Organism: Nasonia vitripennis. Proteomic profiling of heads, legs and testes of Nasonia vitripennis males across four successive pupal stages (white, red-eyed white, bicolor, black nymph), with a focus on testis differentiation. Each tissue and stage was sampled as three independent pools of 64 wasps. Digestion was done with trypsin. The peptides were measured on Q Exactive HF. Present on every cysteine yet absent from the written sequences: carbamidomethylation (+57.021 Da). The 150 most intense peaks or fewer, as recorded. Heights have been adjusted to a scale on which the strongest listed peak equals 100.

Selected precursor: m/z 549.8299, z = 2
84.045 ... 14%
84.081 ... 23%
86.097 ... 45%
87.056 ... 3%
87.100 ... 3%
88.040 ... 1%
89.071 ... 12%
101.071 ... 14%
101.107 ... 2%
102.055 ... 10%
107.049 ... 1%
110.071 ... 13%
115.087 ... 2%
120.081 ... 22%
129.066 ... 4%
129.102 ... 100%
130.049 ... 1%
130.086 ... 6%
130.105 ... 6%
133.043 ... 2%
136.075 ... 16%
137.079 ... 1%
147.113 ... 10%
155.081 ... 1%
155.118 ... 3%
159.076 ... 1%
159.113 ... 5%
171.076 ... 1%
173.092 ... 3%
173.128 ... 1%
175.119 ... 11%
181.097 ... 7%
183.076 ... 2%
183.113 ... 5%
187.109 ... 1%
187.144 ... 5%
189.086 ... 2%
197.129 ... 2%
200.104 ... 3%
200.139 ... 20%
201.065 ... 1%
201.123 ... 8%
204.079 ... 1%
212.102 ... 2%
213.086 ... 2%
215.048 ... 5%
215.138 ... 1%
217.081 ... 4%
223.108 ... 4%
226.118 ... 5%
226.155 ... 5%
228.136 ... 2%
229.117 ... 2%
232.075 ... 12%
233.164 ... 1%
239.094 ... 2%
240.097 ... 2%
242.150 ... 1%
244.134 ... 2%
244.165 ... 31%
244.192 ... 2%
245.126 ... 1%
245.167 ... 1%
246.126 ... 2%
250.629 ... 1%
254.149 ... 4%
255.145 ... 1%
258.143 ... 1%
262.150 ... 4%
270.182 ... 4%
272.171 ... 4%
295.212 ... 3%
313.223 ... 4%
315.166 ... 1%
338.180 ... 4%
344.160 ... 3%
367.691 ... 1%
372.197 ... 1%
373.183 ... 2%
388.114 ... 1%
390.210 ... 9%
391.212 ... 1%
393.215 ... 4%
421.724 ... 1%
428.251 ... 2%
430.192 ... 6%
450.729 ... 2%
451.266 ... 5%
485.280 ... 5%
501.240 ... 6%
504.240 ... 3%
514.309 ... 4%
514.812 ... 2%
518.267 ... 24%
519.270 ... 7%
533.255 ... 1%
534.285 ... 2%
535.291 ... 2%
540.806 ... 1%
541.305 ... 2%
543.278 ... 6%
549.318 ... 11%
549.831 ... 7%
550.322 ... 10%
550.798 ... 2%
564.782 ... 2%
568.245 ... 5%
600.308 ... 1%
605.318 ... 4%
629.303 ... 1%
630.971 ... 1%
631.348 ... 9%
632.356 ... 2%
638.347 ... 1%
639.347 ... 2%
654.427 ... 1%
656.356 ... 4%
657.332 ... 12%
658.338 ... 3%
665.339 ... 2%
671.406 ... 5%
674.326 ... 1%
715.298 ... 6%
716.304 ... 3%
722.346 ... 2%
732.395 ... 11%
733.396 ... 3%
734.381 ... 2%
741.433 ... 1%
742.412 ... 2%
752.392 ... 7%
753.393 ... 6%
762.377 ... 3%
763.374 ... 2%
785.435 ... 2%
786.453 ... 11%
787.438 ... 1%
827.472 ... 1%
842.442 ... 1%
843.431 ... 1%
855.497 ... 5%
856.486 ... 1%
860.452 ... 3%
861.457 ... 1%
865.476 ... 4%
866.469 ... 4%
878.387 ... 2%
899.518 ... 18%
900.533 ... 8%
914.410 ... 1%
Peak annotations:
  84.081 Imm-K-17
  86.097 Imm-L/I
  87.056 Imm-N
  87.100 Imm-L/I+i
  88.040 Imm-D
  101.107 Imm-K
  129.102 y_1-18
  130.086 y_1-17
  130.105 y_1-18+i
  147.113 y_1
  183.113 b_2-17
  200.139 b_2
  226.155 y_2-18
  244.165 y_2
  245.167 y_2+i
  258.143 b_5^2
  295.212 b_3-18
  313.223 b_3
  315.166 int. SLN
  428.251 b_4
  430.192 int. DSLN
  514.309 y_9^2
  514.812 y_9^2+i
  549.831 precursor^2
  671.406 y_6
  742.412 b_7
  855.497 b_8
  899.518 y_8
Suggested sequence: AKLDSLNIPK, probability 99%
Elemental formula: C49H87N13O15; Calculated mass: 1097.6445 Da; Intensity explained: 39%; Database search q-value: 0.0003
Another precursor seems to contribute: KYEM(ox)FAQTLQQSR, charge 3, m/z 549.27; its peaks: y_1 175.119, y_2 262.150, y_3 390.210, y_4 518.267, b_4 568.245, y_5 631.348, y_6 732.395, y_7 860.452, b_7 914.410